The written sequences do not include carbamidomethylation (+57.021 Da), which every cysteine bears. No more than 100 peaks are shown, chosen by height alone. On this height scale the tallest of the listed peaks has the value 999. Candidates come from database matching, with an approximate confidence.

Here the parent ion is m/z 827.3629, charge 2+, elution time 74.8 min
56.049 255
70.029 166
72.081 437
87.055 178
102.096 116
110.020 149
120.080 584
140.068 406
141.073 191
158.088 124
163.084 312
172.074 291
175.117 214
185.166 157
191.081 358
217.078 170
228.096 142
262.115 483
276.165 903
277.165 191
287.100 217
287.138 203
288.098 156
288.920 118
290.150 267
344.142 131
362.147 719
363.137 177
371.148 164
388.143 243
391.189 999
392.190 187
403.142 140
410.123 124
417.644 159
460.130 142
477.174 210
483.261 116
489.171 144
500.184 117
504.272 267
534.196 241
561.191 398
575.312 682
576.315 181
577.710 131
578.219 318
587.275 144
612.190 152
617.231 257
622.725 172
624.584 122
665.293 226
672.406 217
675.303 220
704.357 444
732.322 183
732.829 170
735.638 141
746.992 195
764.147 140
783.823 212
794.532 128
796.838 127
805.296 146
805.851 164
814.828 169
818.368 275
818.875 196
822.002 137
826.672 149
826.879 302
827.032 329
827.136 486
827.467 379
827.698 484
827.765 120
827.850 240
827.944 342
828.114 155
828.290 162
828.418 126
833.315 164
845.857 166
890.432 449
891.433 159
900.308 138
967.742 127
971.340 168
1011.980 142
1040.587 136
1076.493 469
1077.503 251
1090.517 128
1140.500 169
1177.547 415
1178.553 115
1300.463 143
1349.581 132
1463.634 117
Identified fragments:
y1: 175.117
y2: 276.165
y3: 391.189
y4: 504.272
y5: 575.312
y6: 704.357
y7: 890.432
y9: 1076.493
y10: 1177.547
y12: 1349.581
y12^2+: 675.303
y13: 1463.634
y13^2+: 732.322
b1: 191.081
b3: 362.147
b4: 477.174
b5: 578.219
b2-NH3: 288.098
b3-H2O: 344.142
b5-NH3: 561.191
b6-H2O: 617.231
a1: 163.084
p-H2O^2+: 818.368
NGD internal: 287.100
NGDT internal: 388.143
DTGE internal: 403.142
imm. N: 87.055
imm. F: 120.080
y3 isotope: 392.190
y5 isotope: 576.315
y13^2+ isotope: 732.829
p-H2O^2+ isotope: 818.875
y7 isotope: 891.433
y9 isotope: 1077.503
y10 isotope: 1178.553
Proposed peptide: (carb)-FNGDTGEWEALDTR (probable)
Molecular formula: C70H100N20O27
Theoretical neutral mass: 1652.7067 Da
Precursor error: +2.8 ppm
Bond coverage: 12 of 13
Neutral mass: 1652.711 Da
Order not shown by the fragments: G6-E7

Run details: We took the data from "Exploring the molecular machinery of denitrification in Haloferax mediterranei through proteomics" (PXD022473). Material from Haloferax mediterranei ATCC 33500 was analysed. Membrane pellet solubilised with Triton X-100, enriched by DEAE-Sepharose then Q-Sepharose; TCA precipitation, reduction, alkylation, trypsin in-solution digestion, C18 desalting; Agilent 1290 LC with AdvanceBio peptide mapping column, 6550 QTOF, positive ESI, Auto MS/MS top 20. Conditions of this sample: strain: R-4 (ATCC 33500); material: membrane fraction (detergent micelles); genotype: wild type; treatment: anaerobic with 50 mM nitrate (denitrifying); time: 6 days anaerobic incubation; medium: 20% salt water with 0.5% yeast extract; extract: Triton X-100 solubilised membrane proteins; method: reversed-phase peptide LC, positive ESI QTOF, Auto MS/MS. The peptides result from digestion with trypsin. Fragmentation technique: CID.